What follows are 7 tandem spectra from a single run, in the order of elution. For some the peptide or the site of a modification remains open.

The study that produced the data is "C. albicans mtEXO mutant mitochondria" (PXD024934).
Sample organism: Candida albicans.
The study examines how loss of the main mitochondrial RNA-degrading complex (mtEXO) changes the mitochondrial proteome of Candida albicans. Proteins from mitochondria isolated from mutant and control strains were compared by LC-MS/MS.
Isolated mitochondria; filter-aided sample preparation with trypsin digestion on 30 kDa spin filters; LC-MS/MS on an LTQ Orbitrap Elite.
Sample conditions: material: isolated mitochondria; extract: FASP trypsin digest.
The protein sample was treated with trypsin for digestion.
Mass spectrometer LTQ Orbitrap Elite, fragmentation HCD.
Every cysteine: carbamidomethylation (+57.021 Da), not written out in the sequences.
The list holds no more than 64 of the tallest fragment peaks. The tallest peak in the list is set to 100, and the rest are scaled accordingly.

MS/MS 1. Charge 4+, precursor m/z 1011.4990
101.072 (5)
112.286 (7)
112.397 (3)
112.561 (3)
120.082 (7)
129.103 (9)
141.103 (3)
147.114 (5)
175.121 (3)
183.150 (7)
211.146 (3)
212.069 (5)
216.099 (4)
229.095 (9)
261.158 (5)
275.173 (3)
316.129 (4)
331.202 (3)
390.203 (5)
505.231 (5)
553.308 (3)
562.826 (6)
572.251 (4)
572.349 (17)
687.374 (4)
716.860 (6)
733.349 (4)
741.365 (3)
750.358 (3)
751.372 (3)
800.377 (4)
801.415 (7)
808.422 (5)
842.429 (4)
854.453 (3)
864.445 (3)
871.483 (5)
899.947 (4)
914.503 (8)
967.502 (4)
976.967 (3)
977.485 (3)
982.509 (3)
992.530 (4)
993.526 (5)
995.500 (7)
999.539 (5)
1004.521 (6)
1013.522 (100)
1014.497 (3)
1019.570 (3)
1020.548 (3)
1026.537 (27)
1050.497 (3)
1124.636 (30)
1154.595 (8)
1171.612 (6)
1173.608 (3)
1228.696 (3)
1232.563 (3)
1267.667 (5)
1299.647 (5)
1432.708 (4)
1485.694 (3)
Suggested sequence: NNSQQATAQSTSRPQPSPAFNTADTSTQPIINDPTLNK with an M+2 precursor (toss-up, 45%); alternatively NNSQQATAQ(+0.98)STSRPQPSPAFNTADTSTQPIINDPTLNK with an M+1 precursor (long shot, 15%); alternatively NNSQQATAQSTSRPQ(+0.98)PSPAFNTADTSTQPIINDPTLNK with an M+1 precursor (long shot, 15%); alternatively NNSQQATAQSTSRPQPSPAFN(+0.98)TADTSTQPIINDPTLNK with an M+1 precursor (long shot, 10%)
A deamidated peptide is hard to tell from a heavier isotope of the unmodified one.
Protein's organism: Candida albicans; Observed mass: 4041.967 Da (M+2 peak)
Identified fragments (top candidate):
101.072 (5) = imm. Q
112.286 (7) = ?
112.397 (3) = ?
112.561 (3) = ?
120.082 (7) = imm. F
129.103 (9) = y1-H2O
141.103 (3) = ?
147.114 (5) = y1
175.121 (3) = ?
183.150 (7) = ?
211.146 (3) = ?
212.069 (5) = b2-NH3
216.099 (4) = ?
229.095 (9) = b2
261.158 (5) = y2
275.173 (3) = ?
316.129 (4) = b3
331.202 (3) = ?
390.203 (5) = ?
505.231 (5) = ?
553.308 (3) = int(PIIND)
562.826 (6) = y10++
572.251 (4) = b5
572.349 (17) = y5
687.374 (4) = y6
716.860 (6) = ?
733.349 (4) = ?
741.365 (3) = ?
750.358 (3) = ?
751.372 (3) = ?
800.377 (4) = b15++
801.415 (7) = y7
808.422 (5) = ?
842.429 (4) = ?
854.453 (3) = ?
864.445 (3) = y16++
871.483 (5) = ?
899.947 (4) = ?
914.503 (8) = y8
967.502 (4) = ?
976.967 (3) = ?
977.485 (3) = ?
982.509 (3) = ?
992.530 (4) = ?
993.526 (5) = ?
995.500 (7) = ?
999.539 (5) = ?
1004.521 (6) = y28+++
1013.522 (100) = ?
1014.497 (3) = ?
1019.570 (3) = ?
1020.548 (3) = ?
1026.537 (27) = ?
1050.497 (3) = ?
1124.636 (30) = y10
1154.595 (8) = ?
1171.612 (6) = ?
1173.608 (3) = ?
1228.696 (3) = ?
1232.563 (3) = ?
1267.667 (5) = ?
1299.647 (5) = ?
1432.708 (4) = ?
1485.694 (3) = ?

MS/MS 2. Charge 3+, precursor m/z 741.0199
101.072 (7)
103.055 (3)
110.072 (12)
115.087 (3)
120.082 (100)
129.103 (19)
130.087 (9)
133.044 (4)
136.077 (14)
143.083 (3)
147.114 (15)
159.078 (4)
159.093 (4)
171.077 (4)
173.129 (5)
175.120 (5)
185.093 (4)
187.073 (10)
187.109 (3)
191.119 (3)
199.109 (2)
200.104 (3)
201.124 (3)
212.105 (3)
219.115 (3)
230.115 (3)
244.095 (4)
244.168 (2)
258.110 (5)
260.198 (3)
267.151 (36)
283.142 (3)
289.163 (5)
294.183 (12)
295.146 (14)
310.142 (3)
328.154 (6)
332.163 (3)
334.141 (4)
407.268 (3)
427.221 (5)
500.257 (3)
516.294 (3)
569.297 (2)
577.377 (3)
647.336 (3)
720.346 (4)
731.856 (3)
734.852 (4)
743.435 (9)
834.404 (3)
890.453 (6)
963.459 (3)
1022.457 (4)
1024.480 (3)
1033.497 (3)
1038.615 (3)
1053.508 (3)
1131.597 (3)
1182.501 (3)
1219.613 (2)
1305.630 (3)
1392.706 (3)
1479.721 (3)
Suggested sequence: FFADASTSSSSSTNHDGIIFK with an M+2 precursor (very likely, 90%)
Elemental formula: C97H143N25O35; Monoisotopic mass: 2218.0178 Da; Protein's organism: Candida albicans; Observed mass: 2220.038 Da (M+2 peak)
Identified fragments:
101.072 (7) = ?
103.055 (3) = ?
110.072 (12) = imm. H
115.087 (3) = ?
120.082 (100) = imm. F
129.103 (19) = y1-H2O
130.087 (9) = y1-NH3
133.044 (4) = ?
136.077 (14) = ?
143.083 (3) = ?
147.114 (15) = y1
159.078 (4) = int(AS)
159.093 (4) = ?
171.077 (4) = ?
173.129 (5) = ?
175.120 (5) = ?
185.093 (4) = ?
187.073 (10) = int(AD)
187.109 (3) = ?
191.119 (3) = int(FA-CO)
199.109 (2) = ?
200.104 (3) = ?
201.124 (3) = ?
212.105 (3) = ?
219.115 (3) = int(FA)
230.115 (3) = ?
244.095 (4) = ?
244.168 (2) = ?
258.110 (5) = int(ADA)
260.198 (3) = ?
267.151 (36) = a2
283.142 (3) = ?
289.163 (5) = ?
294.183 (12) = y2
295.146 (14) = b2
310.142 (3) = ?
328.154 (6) = ?
332.163 (3) = ?
334.141 (4) = int(FAD)
407.268 (3) = y3
427.221 (5) = ?
500.257 (3) = ?
516.294 (3) = ?
569.297 (2) = ?
577.377 (3) = y5
647.336 (3) = ?
720.346 (4) = ?
731.856 (3) = y14-NH3++
734.852 (4) = ?
743.435 (9) = ?
834.404 (3) = y16++
890.453 (6) = ?
963.459 (3) = ?
1022.457 (4) = ?
1024.480 (3) = ?
1033.497 (3) = ?
1038.615 (3) = ?
1053.508 (3) = ?
1131.597 (3) = y10
1182.501 (3) = ?
1219.613 (2) = ?
1305.630 (3) = ?
1392.706 (3) = ?
1479.721 (3) = y14

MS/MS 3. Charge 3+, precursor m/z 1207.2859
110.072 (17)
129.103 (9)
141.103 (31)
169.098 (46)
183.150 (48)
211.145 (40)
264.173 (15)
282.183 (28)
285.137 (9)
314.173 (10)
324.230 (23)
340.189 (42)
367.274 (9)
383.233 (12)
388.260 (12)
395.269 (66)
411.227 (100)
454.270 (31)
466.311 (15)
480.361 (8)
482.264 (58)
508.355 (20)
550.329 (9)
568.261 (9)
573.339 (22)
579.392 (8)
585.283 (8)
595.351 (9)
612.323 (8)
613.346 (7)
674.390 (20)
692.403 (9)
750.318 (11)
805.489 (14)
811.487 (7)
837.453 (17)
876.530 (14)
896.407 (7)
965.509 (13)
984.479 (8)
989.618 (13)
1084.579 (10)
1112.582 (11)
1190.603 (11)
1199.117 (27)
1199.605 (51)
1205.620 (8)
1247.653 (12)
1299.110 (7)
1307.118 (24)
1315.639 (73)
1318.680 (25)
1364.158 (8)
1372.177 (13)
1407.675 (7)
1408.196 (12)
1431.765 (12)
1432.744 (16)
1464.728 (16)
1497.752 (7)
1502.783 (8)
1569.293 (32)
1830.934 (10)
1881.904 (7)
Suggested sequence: APLEAPILAIPGENNTHQQQQQQFQYTGQLQK with an M+1 precursor (likely, 75%); alternatively APLEAPILAIPGENNTHQQQQQ(+0.98)QFQYTGQLQK (long shot, 5%); alternatively APLEAPILAIPGENNTHQQQQ(+0.98)QQFQYTGQLQK (long shot, 5%)
A deamidated peptide is hard to tell from a heavier isotope of the unmodified one.
Protein's organism: Candida albicans; Observed mass: 3618.836 Da (M+1 peak)
Identified fragments (top candidate):
110.072 (17) = imm. H
129.103 (9) = y1-H2O
141.103 (31) = a2
169.098 (46) = b2
183.150 (48) = int(PL-CO)
211.145 (40) = int(PL)
264.173 (15) = b3-H2O
282.183 (28) = b3
285.137 (9) = ?
314.173 (10) = int(LEA)
324.230 (23) = int(PIL)
340.189 (42) = int(PLE)
367.274 (9) = ?
383.233 (12) = a4
388.260 (12) = y3
395.269 (66) = int(APIL)
411.227 (100) = b4
454.270 (31) = a5
466.311 (15) = ?
480.361 (8) = ?
482.264 (58) = b5
508.355 (20) = int(PILAI)
550.329 (9) = ?
568.261 (9) = ?
573.339 (22) = y5
579.392 (8) = ?
585.283 (8) = ?
595.351 (9) = ?
612.323 (8) = ?
613.346 (7) = ?
674.390 (20) = y6
692.403 (9) = b7
750.318 (11) = ?
805.489 (14) = b8
811.487 (7) = ?
837.453 (17) = y7
876.530 (14) = b9
896.407 (7) = ?
965.509 (13) = y8
984.479 (8) = ?
989.618 (13) = b10
1084.579 (10) = ?
1112.582 (11) = y9
1190.603 (11) = ?
1199.117 (27) = ?
1199.605 (51) = ?
1205.620 (8) = ?
1247.653 (12) = ?
1299.110 (7) = ?
1307.118 (24) = y22-NH3++
1315.639 (73) = y22++
1318.680 (25) = b24-H2O++
1364.158 (8) = ?
1372.177 (13) = y23++
1407.675 (7) = y24++
1408.196 (12) = ?
1431.765 (12) = ?
1432.744 (16) = ?
1464.728 (16) = b26-NH3++
1497.752 (7) = ?
1502.783 (8) = ?
1569.293 (32) = y27++
1830.934 (10) = ?
1881.904 (7) = ?

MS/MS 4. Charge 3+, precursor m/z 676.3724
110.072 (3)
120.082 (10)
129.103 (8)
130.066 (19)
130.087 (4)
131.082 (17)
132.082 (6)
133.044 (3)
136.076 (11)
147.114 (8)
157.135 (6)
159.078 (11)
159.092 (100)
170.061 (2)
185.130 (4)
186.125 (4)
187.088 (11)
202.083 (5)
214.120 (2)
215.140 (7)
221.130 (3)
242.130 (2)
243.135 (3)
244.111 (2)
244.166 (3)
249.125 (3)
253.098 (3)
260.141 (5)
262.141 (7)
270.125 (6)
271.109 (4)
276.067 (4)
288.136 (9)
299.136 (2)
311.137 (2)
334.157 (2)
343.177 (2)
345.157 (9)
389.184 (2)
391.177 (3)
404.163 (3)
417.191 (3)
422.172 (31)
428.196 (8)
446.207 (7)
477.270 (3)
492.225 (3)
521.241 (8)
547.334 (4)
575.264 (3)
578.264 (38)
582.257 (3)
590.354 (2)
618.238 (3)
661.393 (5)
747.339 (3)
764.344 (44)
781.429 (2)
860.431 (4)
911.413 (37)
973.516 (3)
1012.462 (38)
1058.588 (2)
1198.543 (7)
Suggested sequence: FNDRDVILYNIALGATTK with an M+3 precursor (very likely, 90%)
Elemental formula: C91H146N24O28; Monoisotopic mass: 2023.0738 Da; Protein's organism: Candida albicans; Observed mass: 2026.095 Da (M+3 peak)
Identified fragments:
110.072 (3) = ?
120.082 (10) = imm. F
129.103 (8) = y1-H2O
130.066 (19) = ?
130.087 (4) = y1-NH3
131.082 (17) = ?
132.082 (6) = ?
133.044 (3) = ?
136.076 (11) = imm. Y
147.114 (8) = y1
157.135 (6) = ?
159.078 (11) = ?
159.092 (100) = ?
170.061 (2) = ?
185.130 (4) = ?
186.125 (4) = ?
187.088 (11) = ?
202.083 (5) = ?
214.120 (2) = ?
215.140 (7) = ?
221.130 (3) = ?
242.130 (2) = ?
243.135 (3) = ?
244.111 (2) = b2-H2O
244.166 (3) = ?
249.125 (3) = ?
253.098 (3) = ?
260.141 (5) = ?
262.141 (7) = ?
270.125 (6) = ?
271.109 (4) = ?
276.067 (4) = ?
288.136 (9) = ?
299.136 (2) = ?
311.137 (2) = ?
334.157 (2) = ?
343.177 (2) = ?
345.157 (9) = ?
389.184 (2) = ?
391.177 (3) = ?
404.163 (3) = ?
417.191 (3) = ?
422.172 (31) = ?
428.196 (8) = ?
446.207 (7) = ?
477.270 (3) = y5
492.225 (3) = ?
521.241 (8) = ?
547.334 (4) = ?
575.264 (3) = ?
578.264 (38) = ?
582.257 (3) = ?
590.354 (2) = y6
618.238 (3) = ?
661.393 (5) = y7
747.339 (3) = ?
764.344 (44) = ?
781.429 (2) = ?
860.431 (4) = b7
911.413 (37) = ?
973.516 (3) = b8
1012.462 (38) = ?
1058.588 (2) = ?
1198.543 (7) = ?

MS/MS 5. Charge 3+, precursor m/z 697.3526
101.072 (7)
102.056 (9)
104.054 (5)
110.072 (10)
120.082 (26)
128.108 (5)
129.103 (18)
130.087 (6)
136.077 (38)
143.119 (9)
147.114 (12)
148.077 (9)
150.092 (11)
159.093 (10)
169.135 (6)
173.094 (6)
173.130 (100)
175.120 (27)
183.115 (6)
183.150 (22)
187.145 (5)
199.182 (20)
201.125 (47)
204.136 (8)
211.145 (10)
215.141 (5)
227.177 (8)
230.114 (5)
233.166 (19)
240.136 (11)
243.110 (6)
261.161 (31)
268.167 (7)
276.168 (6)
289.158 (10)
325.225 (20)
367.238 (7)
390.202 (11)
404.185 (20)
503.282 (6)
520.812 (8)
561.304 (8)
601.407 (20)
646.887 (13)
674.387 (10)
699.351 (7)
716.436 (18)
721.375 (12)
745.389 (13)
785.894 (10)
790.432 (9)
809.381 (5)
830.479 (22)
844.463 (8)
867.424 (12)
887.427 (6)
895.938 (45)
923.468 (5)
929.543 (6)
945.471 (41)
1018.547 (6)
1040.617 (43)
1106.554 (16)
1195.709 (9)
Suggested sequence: SIVGYETPYENVDTVLIR, carrying a sodium ion in place of a proton (+21.982 Da) at an undetermined site (very likely, 90%)
Protein's organism: Candida albicans; Observed mass: 2089.036 Da
Identified fragments:
101.072 (7) = ?
102.056 (9) = imm. E
104.054 (5) = ?
110.072 (10) = ?
120.082 (26) = ?
128.108 (5) = ?
129.103 (18) = ?
130.087 (6) = ?
136.077 (38) = imm. Y
143.119 (9) = ?
147.114 (12) = ?
148.077 (9) = ?
150.092 (11) = ?
159.093 (10) = ?
169.135 (6) = ?
173.094 (6) = ?
173.130 (100) = a2
175.120 (27) = y1
183.115 (6) = b2-H2O
183.150 (22) = ?
187.145 (5) = ?
199.182 (20) = int(LI-CO)
201.125 (47) = b2
204.136 (8) = ?
211.145 (10) = ?
215.141 (5) = ?
227.177 (8) = int(LI)
230.114 (5) = ?
233.166 (19) = ?
240.136 (11) = ?
243.110 (6) = ?
261.161 (31) = ?
268.167 (7) = ?
276.168 (6) = ?
289.158 (10) = ?
325.225 (20) = ?
367.238 (7) = ?
390.202 (11) = ?
404.185 (20) = ?
503.282 (6) = ?
520.812 (8) = ?
561.304 (8) = ?
601.407 (20) = y5
646.887 (13) = ?
674.387 (10) = ?
699.351 (7) = ?
716.436 (18) = y6
721.375 (12) = y12++
745.389 (13) = ?
785.894 (10) = y13++
790.432 (9) = ?
809.381 (5) = ?
830.479 (22) = ?
844.463 (8) = ?
867.424 (12) = y14++
887.427 (6) = y15-NH3++
895.938 (45) = y15++
923.468 (5) = ?
929.543 (6) = y8
945.471 (41) = y16++
1018.547 (6) = ?
1040.617 (43) = ?
1106.554 (16) = ?
1195.709 (9) = ?

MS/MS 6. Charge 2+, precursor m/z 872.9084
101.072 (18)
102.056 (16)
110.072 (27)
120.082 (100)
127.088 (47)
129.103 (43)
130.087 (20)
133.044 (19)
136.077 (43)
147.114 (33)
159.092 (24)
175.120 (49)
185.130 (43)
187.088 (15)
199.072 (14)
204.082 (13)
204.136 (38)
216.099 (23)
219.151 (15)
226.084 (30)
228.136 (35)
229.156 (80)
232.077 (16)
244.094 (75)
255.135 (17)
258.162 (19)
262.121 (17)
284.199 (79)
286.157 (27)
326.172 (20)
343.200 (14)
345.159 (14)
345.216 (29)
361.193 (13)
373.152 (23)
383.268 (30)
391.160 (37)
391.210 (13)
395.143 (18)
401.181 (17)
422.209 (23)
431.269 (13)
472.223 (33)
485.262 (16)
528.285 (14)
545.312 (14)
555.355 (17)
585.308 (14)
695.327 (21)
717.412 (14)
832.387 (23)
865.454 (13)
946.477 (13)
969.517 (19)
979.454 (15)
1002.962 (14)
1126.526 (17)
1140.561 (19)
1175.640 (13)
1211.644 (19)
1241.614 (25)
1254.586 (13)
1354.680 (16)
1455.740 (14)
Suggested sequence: ENFVQFFHCISMGK with an M+1 precursor (near certain, 99%)
Elemental formula: C79H114N20O21S2; Monoisotopic mass: 1742.7909 Da; Protein's organism: Candida albicans; Observed mass: 1743.802 Da (M+1 peak)
Identified fragments:
101.072 (18) = imm. Q
102.056 (16) = a1
110.072 (27) = imm. H
120.082 (100) = imm. F
127.088 (47) = ?
129.103 (43) = y1-H2O
130.087 (20) = y1-NH3
133.044 (19) = imm. C(cam)
136.077 (43) = ?
147.114 (33) = y1
159.092 (24) = ?
175.120 (49) = ?
185.130 (43) = ?
187.088 (15) = ?
199.072 (14) = ?
204.082 (13) = ?
204.136 (38) = y2
216.099 (23) = a2
219.151 (15) = ?
226.084 (30) = b2-H2O
228.136 (35) = ?
229.156 (80) = ?
232.077 (16) = ?
244.094 (75) = b2
255.135 (17) = ?
258.162 (19) = ?
262.121 (17) = ?
284.199 (79) = ?
286.157 (27) = ?
326.172 (20) = ?
343.200 (14) = ?
345.159 (14) = ?
345.216 (29) = ?
361.193 (13) = int(NFV)
373.152 (23) = b3-H2O
383.268 (30) = ?
391.160 (37) = b3
391.210 (13) = ?
395.143 (18) = ?
401.181 (17) = ?
422.209 (23) = y4
431.269 (13) = ?
472.223 (33) = b4-H2O
485.262 (16) = ?
528.285 (14) = ?
545.312 (14) = ?
555.355 (17) = ?
585.308 (14) = ?
695.327 (21) = y6
717.412 (14) = ?
832.387 (23) = y7
865.454 (13) = ?
946.477 (13) = ?
969.517 (19) = ?
979.454 (15) = y8
1002.962 (14) = ?
1126.526 (17) = y9
1140.561 (19) = ?
1175.640 (13) = ?
1211.644 (19) = ?
1241.614 (25) = ?
1254.586 (13) = y10
1354.680 (16) = ?
1455.740 (14) = ?

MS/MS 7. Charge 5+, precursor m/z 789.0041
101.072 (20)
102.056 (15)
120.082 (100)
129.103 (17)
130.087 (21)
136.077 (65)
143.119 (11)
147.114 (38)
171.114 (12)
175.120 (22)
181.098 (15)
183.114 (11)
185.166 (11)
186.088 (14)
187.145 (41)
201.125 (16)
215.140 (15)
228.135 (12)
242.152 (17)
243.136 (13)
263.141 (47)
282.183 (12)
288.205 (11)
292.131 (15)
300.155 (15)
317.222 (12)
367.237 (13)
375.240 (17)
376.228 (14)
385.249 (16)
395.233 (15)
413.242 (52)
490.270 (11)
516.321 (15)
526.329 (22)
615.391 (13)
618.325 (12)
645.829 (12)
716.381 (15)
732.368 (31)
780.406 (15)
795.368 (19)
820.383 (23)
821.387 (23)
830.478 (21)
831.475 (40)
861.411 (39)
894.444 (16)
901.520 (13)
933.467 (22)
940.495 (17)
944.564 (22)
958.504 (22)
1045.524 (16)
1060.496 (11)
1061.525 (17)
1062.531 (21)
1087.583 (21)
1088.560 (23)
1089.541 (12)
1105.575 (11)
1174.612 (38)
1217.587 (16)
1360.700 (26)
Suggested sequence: VLSHLYSSAFQGYSLALPTLGTTESVENLENQDSLR with an M+1 precursor (very likely, 90%)
Elemental formula: C173H271N45O60; Monoisotopic mass: 3938.9538 Da; Protein's organism: Candida albicans; Observed mass: 3939.984 Da (M+1 peak)
Identified fragments:
101.072 (20) = imm. Q
102.056 (15) = imm. E
120.082 (100) = imm. F
129.103 (17) = ?
130.087 (21) = ?
136.077 (65) = imm. Y
143.119 (11) = ?
147.114 (38) = ?
171.114 (12) = ?
175.120 (22) = y1
181.098 (15) = ?
183.114 (11) = ?
185.166 (11) = a2
186.088 (14) = ?
187.145 (41) = ?
201.125 (16) = ?
215.140 (15) = ?
228.135 (12) = ?
242.152 (17) = ?
243.136 (13) = ?
263.141 (47) = ?
282.183 (12) = b3-H2O
288.205 (11) = y2
292.131 (15) = ?
300.155 (15) = ?
317.222 (12) = ?
367.237 (13) = ?
375.240 (17) = y3
376.228 (14) = ?
385.249 (16) = int(SLAL)
395.233 (15) = ?
413.242 (52) = ?
490.270 (11) = y4
516.321 (15) = ?
526.329 (22) = ?
615.391 (13) = ?
618.325 (12) = y5
645.829 (12) = b12++
716.381 (15) = ?
732.368 (31) = y6
780.406 (15) = ?
795.368 (19) = ?
820.383 (23) = ?
821.387 (23) = ?
830.478 (21) = ?
831.475 (40) = ?
861.411 (39) = y7
894.444 (16) = ?
901.520 (13) = ?
933.467 (22) = ?
940.495 (17) = b9-H2O
944.564 (22) = ?
958.504 (22) = b9
1045.524 (16) = ?
1060.496 (11) = ?
1061.525 (17) = ?
1062.531 (21) = ?
1087.583 (21) = ?
1088.560 (23) = ?
1089.541 (12) = ?
1105.575 (11) = b10
1174.612 (38) = ?
1217.587 (16) = y10
1360.700 (26) = ?